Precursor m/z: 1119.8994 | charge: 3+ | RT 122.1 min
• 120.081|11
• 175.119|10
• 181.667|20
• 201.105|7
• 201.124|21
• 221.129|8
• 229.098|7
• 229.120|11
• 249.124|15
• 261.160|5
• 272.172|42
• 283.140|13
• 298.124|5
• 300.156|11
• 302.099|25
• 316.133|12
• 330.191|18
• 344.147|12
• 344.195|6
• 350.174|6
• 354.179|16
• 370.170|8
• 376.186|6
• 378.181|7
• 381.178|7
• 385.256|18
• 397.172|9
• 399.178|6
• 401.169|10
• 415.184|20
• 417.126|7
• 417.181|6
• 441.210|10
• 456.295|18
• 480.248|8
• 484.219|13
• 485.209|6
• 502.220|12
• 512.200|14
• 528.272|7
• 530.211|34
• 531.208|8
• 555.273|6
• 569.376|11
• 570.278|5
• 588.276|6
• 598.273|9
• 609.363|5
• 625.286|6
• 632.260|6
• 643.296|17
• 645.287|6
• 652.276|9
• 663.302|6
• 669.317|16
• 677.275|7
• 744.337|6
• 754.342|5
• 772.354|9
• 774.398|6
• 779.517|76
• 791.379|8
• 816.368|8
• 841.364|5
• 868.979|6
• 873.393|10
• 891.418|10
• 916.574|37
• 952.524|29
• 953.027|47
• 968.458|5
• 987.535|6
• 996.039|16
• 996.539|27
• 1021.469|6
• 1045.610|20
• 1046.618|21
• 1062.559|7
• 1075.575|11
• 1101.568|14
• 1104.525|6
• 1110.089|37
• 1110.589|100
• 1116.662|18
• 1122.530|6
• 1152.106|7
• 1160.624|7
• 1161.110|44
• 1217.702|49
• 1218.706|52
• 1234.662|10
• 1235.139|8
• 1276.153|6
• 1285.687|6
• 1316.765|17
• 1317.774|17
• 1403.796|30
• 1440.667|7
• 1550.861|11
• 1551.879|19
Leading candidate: DLDGELFTFTPMSPANAFSVTAEHPLLAIPR, 99%
Formula: C153H233N37O46S; Calculated mass: 3356.6751 Da; Mass error: +0.4 ppm; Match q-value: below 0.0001; Order not fixed by the main ion series: D1-L2, F7-T8, P11-M12, P14-A17, P25-L26
Matched peaks: 175.12 [y1], 272.17 [y2], 385.26 [y3], 456.30 [y4], 569.38 [y5], 779.52 [y7], 916.57 [y8], 1045.61 [y9], 1116.66 [y10], 1217.70 [y11], 609.36 [y11^2], 1316.77 [y12], 1403.80 [y13], 1550.86 [y14], 952.52 [y18^2], 996.04 [y19^2], 1110.09 [y21^2], 1160.62 [y22^2], 229.12 [b2], 344.15 [b3], 401.17 [b4], 530.21 [b5], 643.30 [b6], 891.42 [b8], 987.54 [y19-17^2], 1101.57 [y21-17^2], 1152.11 [y22-17^2], 1276.15 [y24-17^2], 512.20 [b5-18], 625.29 [b6-18], 772.35 [b7-18], 873.39 [b8-18], 201.12 [a2], 221.13 [int. FT-28], 249.12 [int. FT], 261.16 [int. LF], 283.14 [int. PAN], 298.12 [int. PMS-18], 300.16 [int. GEL], 302.10 [int. DGE], 316.13 [int. PMS], 350.17 [int. TFT], 354.18 [int. PANA], 370.17 [int. SPAN], 415.18 [int. LDGE], 417.18 [int. TPMS], 588.28 [int. PANAFS], 120.08 [imm F], 953.03 [y18^2+i], 996.54 [y19^2+i], 1046.62 [y9+i], 1218.71 [y11+i], 1317.77 [y12+i]

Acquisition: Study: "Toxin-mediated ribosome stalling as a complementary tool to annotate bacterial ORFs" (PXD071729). Origin (species): Mycobacterium tuberculosis H37Rv. For digestion, trypsin was used. The instrument in this experiment was Orbitrap Eclipse.